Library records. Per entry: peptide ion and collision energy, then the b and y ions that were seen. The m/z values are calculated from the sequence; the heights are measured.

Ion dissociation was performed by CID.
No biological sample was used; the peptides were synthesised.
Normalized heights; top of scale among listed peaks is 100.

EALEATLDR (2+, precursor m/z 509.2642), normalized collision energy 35
575.315 | 100.0 <y5>
504.278 | 47.7 <y4>
403.230 | 44.1 <y3>
704.357 | 37.7 <y6>
290.146 | 27.7 <y2>
409.224 | 19.5 <y7^2+>
314.171 | 15.2 <b3>
817.441 | 13.8 <y7>
443.214 | 8.4 <b4>
201.087 | 6.7 <b2>
175.119 | 6.2 <y1>
352.682 | 3.1 <y6^2+>
615.298 | 2.2 <b6>
728.383 | 1.9 <b7>
843.409 | 1.3 <b8>
444.743 | 0.6 <y8^2+>
888.479 | 0.4 <y8>
252.642 | 0.3 <y4^2+>
514.251 | 0.2 <b5>

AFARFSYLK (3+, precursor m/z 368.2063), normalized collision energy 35
442.753 | 100.0 <y7^2+>
516.287 | 21.8 <y8^2+>
219.113 | 7.5 <b2>
407.235 | 1.6 <y6^2+>
423.260 | 0.7 <y3>
340.679 | 0.5 <b6^2+>
510.292 | 0.4 <y4>
223.629 | 0.3 <b4^2+>
297.163 | 0.3 <b5^2+>
147.113 | 0.2 <y1>
329.184 | 0.2 <y5^2+>
657.361 | 0.2 <y5>
290.150 | 0.2 <b3>
260.197 | 0.2 <y2>
446.251 | 0.2 <b4>
255.650 | 0.1 <y4^2+>
843.415 | 0.1 <b7>
212.134 | 0.1 <y3^2+>
680.352 | 0.1 <b6>
593.319 | 0.1 <b5>

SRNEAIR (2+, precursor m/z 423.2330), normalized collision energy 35
671.347 | 100.0 <b6>
175.119 | 95.2 <y1>
602.326 | 93.0 <y5>
359.240 | 82.5 <y3>
558.263 | 52.2 <b5>
487.226 | 46.9 <b4>
244.117 | 32.5 <b4^2+>
244.140 | 32.5 <b2>
488.283 | 25.1 <y4>
358.183 | 17.5 <b3>
288.203 | 12.6 <y2>
301.666 | 11.0 <y5^2+>
336.177 | 7.1 <b6^2+>
279.635 | 3.4 <b5^2+>

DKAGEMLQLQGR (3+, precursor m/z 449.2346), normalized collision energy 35
473.283 | 100.0 <y4>
437.210 | 97.5 <b8^2+>
601.342 | 68.5 <y5>
360.199 | 63.5 <y3>
373.181 | 44.0 <b7^2+>
632.271 | 42.4 <b6>
493.752 | 38.8 <b9^2+>
557.782 | 32.6 <b10^2+>
301.174 | 30.8 <y5^2+>
232.140 | 27.1 <y2>
745.355 | 26.7 <b7>
357.716 | 16.3 <y6^2+>
551.787 | 16.0 <y10^2+>
237.145 | 15.9 <y4^2+>
372.188 | 14.5 <b4>
423.237 | 12.9 <y7^2+>
873.413 | 12.5 <b8>
501.230 | 11.8 <b5>
244.129 | 11.6 <b2>
516.269 | 7.9 <y9^2+>
586.292 | 4.0 <b11^2+>
714.426 | 3.7 <y6>
316.639 | 3.2 <b6^2+>
986.498 | 2.5 <b9>
180.603 | 2.4 <y3^2+>
315.166 | 2.1 <b3>
175.119 | 1.8 <y1>
487.758 | 1.4 <y8^2+>
845.466 | 0.6 <y7>
158.087 | 0.5 <b3^2+>
251.119 | 0.5 <b5^2+>
1102.567 | 0.1 <y10>

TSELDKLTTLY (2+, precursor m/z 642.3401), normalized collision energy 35
551.803 | 100.0 <b10^2+>
989.515 | 61.4 <b9>
1102.599 | 56.2 <b10>
888.467 | 47.4 <b8>
853.467 | 33.1 <y7>
295.165 | 25.9 <y2>
787.420 | 25.4 <b7>
546.241 | 24.1 <b5>
495.261 | 22.0 <b9^2+>
966.551 | 18.1 <y8>
1095.593 | 17.9 <y9>
431.214 | 15.9 <b4>
497.261 | 15.0 <y4>
396.213 | 14.9 <y3>
738.440 | 13.5 <y6>
674.336 | 11.9 <b6>
318.130 | 10.2 <b3>
610.345 | 8.8 <y5>
548.300 | 7.2 <y9^2+>
182.081 | 3.0 <y1>
189.087 | 2.9 <b2>
591.816 | 2.6 <y10^2+>
444.737 | 2.4 <b8^2+>
427.237 | 1.1 <y7^2+>
483.779 | 0.4 <y8^2+>
394.213 | 0.4 <b7^2+>

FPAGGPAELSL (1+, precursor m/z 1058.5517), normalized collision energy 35
840.425 | 100.0 <b9>
727.341 | 63.0 <b8>
927.457 | 59.6 <b10>
911.483 | 25.9 <y10>
629.350 | 22.9 <y6>
743.393 | 20.0 <y8>
814.430 | 16.1 <y9>
598.298 | 14.5 <b7>
686.372 | 12.2 <y7>
430.208 | 4.3 <b5>
527.261 | 3.7 <b6>
461.261 | 0.9 <y4>
373.187 | 0.8 <b4>
316.166 | 0.7 <b3>
532.298 | 0.1 <y5>

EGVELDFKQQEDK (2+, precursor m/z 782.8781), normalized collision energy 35
922.463 | 100.0 <y7>
1037.490 | 90.4 <y8>
1150.574 | 44.3 <y9>
775.394 | 43.4 <y6>
718.357 | 42.9 <y12^2+>
647.299 | 32.3 <y5>
640.312 | 31.2 <y10^2+>
575.791 | 24.6 <y9^2+>
1303.616 | 23.4 <b11>
643.293 | 21.2 <b6>
1279.616 | 19.8 <y10>
689.846 | 18.3 <y11^2+>
519.241 | 17.3 <y4>
519.249 | 17.3 <y8^2+>
1418.643 | 17.3 <b12>
262.140 | 16.0 <y2>
1046.515 | 10.5 <b9>
415.182 | 9.1 <b4>
1174.574 | 7.9 <b10>
918.457 | 7.7 <b8>
790.362 | 7.4 <b7>
391.182 | 6.7 <y3>
528.266 | 5.6 <b5>
286.140 | 5.6 <b3>
709.825 | 5.5 <b12^2+>
461.735 | 4.6 <y7^2+>
388.201 | 1.4 <y6^2+>
652.312 | 1.4 <b11^2+>
1435.706 | 0.5 <y12>
459.732 | 0.4 <b8^2+>
1378.685 | 0.2 <y11>

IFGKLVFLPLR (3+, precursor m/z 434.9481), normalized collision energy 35
521.842 | 100.0 <y9^2+>
595.376 | 63.4 <y10^2+>
385.256 | 51.8 <y3>
446.276 | 17.7 <b4>
459.794 | 15.5 <b8^2+>
261.160 | 15.3 <b2>
429.284 | 10.8 <y7^2+>
805.497 | 10.7 <b7>
498.340 | 8.1 <y4>
403.252 | 7.8 <b7^2+>
658.429 | 7.5 <b6>
193.132 | 7.4 <y3^2+>
645.408 | 7.2 <y5>
249.674 | 5.5 <y4^2+>
329.718 | 4.9 <b6^2+>
323.208 | 4.1 <y5^2+>
288.203 | 3.6 <y2>
175.119 | 3.5 <y1>
918.581 | 3.0 <b8>
559.360 | 2.2 <b5>
318.181 | 1.5 <b3>
493.331 | 1.4 <y8^2+>
508.321 | 1.1 <b9^2+>
857.561 | 0.9 <y7>
744.477 | 0.9 <y6>
564.863 | 0.5 <b10^2+>
280.184 | 0.3 <b5^2+>

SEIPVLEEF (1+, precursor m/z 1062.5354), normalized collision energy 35
733.377 | 100.0 <y6>
897.456 | 50.8 <b8>
768.414 | 28.3 <b7>
639.371 | 14.0 <b6>
846.461 | 13.7 <y7>
526.287 | 8.1 <b5>
537.255 | 4.0 <y4>
330.166 | 1.2 <b3>
427.219 | 0.8 <b4>
424.171 | 0.7 <y3>
636.324 | 0.4 <y5>

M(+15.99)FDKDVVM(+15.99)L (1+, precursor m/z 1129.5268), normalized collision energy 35
851.397 | 100.0 <b7>
752.328 | 57.9 <b6>
998.432 | 29.9 <b8>
653.260 | 18.0 <b5>
835.423 | 14.1 <y7>
720.396 | 12.9 <y6>
538.233 | 8.6 <b4>
410.138 | 6.0 <b3>
592.301 | 1.7 <y5>
378.206 | 1.6 <y3>
982.491 | 1.2 <y8>
477.274 | 0.1 <y4>

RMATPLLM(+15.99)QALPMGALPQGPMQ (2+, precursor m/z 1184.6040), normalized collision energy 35
1242.670 | 100.0 <b11>
1126.538 | 99.5 <y11>
657.302 | 83.9 <y6>
1711.906 | 82.5 <b16>
1111.569 | 14.2 <b21^2+>
1129.586 | 13.4 <b10>
770.387 | 13.3 <y7>
1598.822 | 12.9 <b15>
1239.622 | 8.7 <y12>
1470.763 | 8.5 <b13>
432.191 | 8.2 <y4>
1937.017 | 7.0 <b18>
783.455 | 6.5 <b7>
898.445 | 5.2 <y9>
930.490 | 4.7 <b8>
1908.974 | 4.6 <y18>
1058.549 | 4.4 <b9>
1994.038 | 3.8 <b19>
460.234 | 3.6 <b4>
997.523 | 3.2 <b19^2+>
1585.754 | 3.2 <y15>
1310.660 | 3.0 <y13>
670.365 | 2.8 <b12^2+>
670.370 | 2.8 <b6>
1527.784 | 2.8 <b14>
1438.718 | 2.3 <y14>
375.170 | 1.9 <y3>
1339.723 | 1.8 <b12>
1029.486 | 1.5 <y10>
856.456 | 1.4 <b16^2+>
1046.049 | 1.4 <b20^2+>
1698.838 | 1.2 <y16>
560.250 | 1.1 <y5>
841.424 | 1.1 <y8>
799.914 | 1.1 <b15^2+>
1808.958 | 1.0 <b17>
904.983 | 0.8 <b17^2+>
969.012 | 0.8 <b18^2+>
359.186 | 0.5 <b3>
557.286 | 0.1 <b5>
764.396 | 0.1 <b14^2+>
1811.922 | 0.1 <y17>

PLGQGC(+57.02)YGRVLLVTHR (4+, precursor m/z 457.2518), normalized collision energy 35
657.853 | 100.0 <b12^2+>
539.288 | 87.2 <y14^3+>
601.311 | 83.4 <b11^2+>
413.226 | 75.0 <y3>
607.362 | 46.2 <y10^2+>
544.769 | 43.0 <b10^2+>
512.294 | 39.9 <y4>
715.888 | 35.9 <y12^2+>
525.830 | 24.5 <y9^2+>
312.178 | 16.1 <y2>
707.387 | 15.5 <b13^2+>
625.378 | 14.4 <y5>
256.651 | 11.4 <y4^2+>
495.235 | 9.5 <b9^2+>
211.144 | 8.2 <b2>
313.193 | 7.3 <y5^2+>
207.116 | 7.1 <y3^2+>
396.224 | 6.8 <b4>
477.594 | 6.1 <y12^3+>
687.377 | 5.8 <y11^2+>
175.119 | 5.6 <y1>
405.244 | 5.0 <y10^3+>
613.276 | 4.9 <b6>
520.281 | 4.5 <y13^3+>
808.428 | 3.0 <y14^2+>
369.735 | 2.9 <y6^2+>
156.593 | 2.8 <y2^2+>
497.319 | 2.0 <y8^2+>
268.166 | 2.0 <b3>
738.462 | 1.7 <y6>
419.269 | 1.6 <y7^2+>
779.917 | 1.4 <y13^2+>
331.882 | 1.1 <y8^3+>
757.911 | 1.0 <b14^2+>
171.436 | 0.7 <y4^3+>
989.462 | 0.7 <b9>
837.531 | 0.6 <y7>
993.632 | 0.4 <y8>
209.131 | 0.3 <y5^3+>
1201.615 | 0.3 <b11>
1088.531 | 0.2 <b10>
776.340 | 0.2 <b7>
826.440 | 0.1 <b15^2+>
138.413 | 0.1 <y3^3+>
833.361 | 0.1 <b8>
1050.653 | 0.1 <y9>
453.246 | 0.1 <b5>

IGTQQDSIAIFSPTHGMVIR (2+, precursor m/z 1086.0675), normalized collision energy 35
1144.593 | 100.0 <y10>
1328.714 | 75.9 <y12>
997.525 | 73.0 <y9>
910.493 | 52.5 <y8>
1257.677 | 45.7 <y11>
1528.830 | 32.7 <y14>
1441.798 | 12.8 <y13>
712.392 | 11.9 <y6>
575.333 | 11.9 <y5>
1027.542 | 11.1 <b10>
914.458 | 11.0 <b9>
643.305 | 10.6 <b6>
1643.857 | 10.5 <y15>
1596.802 | 10.3 <b15>
1997.016 | 10.1 <b19>
1001.015 | 8.8 <y18^2+>
1029.526 | 6.9 <y19^2+>
1174.610 | 6.5 <b11>
843.421 | 5.8 <b8>
886.462 | 5.1 <y16^2+>
764.919 | 4.5 <y14^2+>
999.012 | 3.9 <b19^2+>
1771.916 | 3.8 <y16>
950.491 | 3.3 <y17^2+>
1261.642 | 3.2 <b12>
1784.864 | 3.2 <b17>
730.337 | 2.9 <b7>
813.440 | 2.6 <y7>
1883.932 | 2.6 <b18>
822.432 | 2.4 <y15^2+>
387.271 | 1.9 <y3>
1653.823 | 1.8 <b16>
528.278 | 1.3 <b5>
518.312 | 1.1 <y4>
942.470 | 1.1 <b18^2+>
629.342 | 1.0 <y11^2+>
1459.743 | 1.0 <b14>
1358.695 | 0.9 <b13>
827.415 | 0.9 <b16^2+>
721.403 | 0.7 <y13^2+>
400.219 | 0.4 <b4>
1899.974 | 0.2 <y17>